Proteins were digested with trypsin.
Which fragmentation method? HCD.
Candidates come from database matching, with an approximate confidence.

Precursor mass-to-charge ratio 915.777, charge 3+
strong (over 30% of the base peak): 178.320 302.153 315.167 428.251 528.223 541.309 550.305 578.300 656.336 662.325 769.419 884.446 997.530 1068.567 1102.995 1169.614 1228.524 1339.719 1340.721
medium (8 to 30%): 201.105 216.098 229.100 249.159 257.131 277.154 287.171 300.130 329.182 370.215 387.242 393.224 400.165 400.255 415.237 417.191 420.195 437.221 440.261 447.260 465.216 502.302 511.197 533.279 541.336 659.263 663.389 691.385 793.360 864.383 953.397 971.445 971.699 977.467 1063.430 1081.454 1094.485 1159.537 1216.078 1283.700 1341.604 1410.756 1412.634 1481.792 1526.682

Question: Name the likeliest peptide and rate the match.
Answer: SGAVLLPLDSEHNAIFQC[Carbamidomethyl]MPGDFAR (confidence 99%)

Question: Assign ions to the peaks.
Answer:
y3 393.224
y6 662.325
y7 793.360
y8 953.397
y9 1081.454
y10 1228.524
y11 1341.604
y12 1412.634
y13 1526.682
y19^2 1102.995
y20^2 1159.537
y21^2 1216.078
b3 216.098
b4 315.167
b5 428.251
b6 541.336
y19-NH3^2 1094.485
a4 287.171
a5 400.255

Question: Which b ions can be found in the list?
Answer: b3, b4, b5 and b6.

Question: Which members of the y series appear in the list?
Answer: y3, y6, y7, y8, y9, y10, y11, y12, y13, y19, y20 and y21.